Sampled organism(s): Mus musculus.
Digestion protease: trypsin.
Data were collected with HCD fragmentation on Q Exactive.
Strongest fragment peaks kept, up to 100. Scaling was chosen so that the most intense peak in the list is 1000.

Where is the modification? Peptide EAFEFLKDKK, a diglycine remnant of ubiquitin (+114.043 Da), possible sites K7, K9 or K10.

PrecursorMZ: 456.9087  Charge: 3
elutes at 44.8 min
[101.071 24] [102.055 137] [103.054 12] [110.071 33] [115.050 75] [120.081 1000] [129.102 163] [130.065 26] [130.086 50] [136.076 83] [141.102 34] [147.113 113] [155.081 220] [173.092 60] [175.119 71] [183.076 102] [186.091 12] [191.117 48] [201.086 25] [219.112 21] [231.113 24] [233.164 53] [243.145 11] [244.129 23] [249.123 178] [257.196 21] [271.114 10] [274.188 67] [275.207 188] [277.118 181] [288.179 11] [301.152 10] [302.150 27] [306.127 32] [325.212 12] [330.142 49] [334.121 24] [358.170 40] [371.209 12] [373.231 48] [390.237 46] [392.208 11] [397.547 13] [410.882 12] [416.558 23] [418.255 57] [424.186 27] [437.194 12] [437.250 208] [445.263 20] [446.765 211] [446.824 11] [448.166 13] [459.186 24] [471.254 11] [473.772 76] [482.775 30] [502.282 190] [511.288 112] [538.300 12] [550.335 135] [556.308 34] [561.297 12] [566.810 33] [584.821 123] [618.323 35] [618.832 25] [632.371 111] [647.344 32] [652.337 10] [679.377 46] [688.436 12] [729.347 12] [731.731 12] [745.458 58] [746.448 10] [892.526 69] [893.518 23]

The modification is placed on K7, which gives EAFEFLK(+114.04)DKK. On the basis of y2 at 275.207 and y3 at 390.237, the site that fits is K7, not K9. y1 at 147.113, y2 at 275.207 and y3 at 390.237 can be matched with the modification on K7, but not with it on K10.

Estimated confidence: secure, 99%
Interpreted peaks:
m/z 102.055: a1
m/z 120.081: immonium F
m/z 129.102: y1-H2O
m/z 130.086: y1-NH3
m/z 147.113: y1
m/z 173.092: a2
m/z 183.076: b2-H2O
m/z 191.117: int. AF-CO
m/z 201.086: b2
m/z 219.112: int. AF
m/z 244.129: int. DK
m/z 249.123: int. FE-CO
m/z 257.196: y2-H2O
m/z 275.207: y2
m/z 277.118: int. FE
m/z 330.142: b3-H2O
m/z 358.170: int. K(+114.04)D
m/z 373.231: y5++
m/z 390.237: y3
m/z 424.186: int. FEF
m/z 446.765: y6++
m/z 459.186: b4-H2O
m/z 471.254: int. LK(+114.04)D
m/z 502.282: y7-H2O++
m/z 511.288: y7++
m/z 584.821: y8++
m/z 618.323: int. FLK(+114.04)D
m/z 632.371: y4
m/z 745.458: y5
m/z 892.526: y6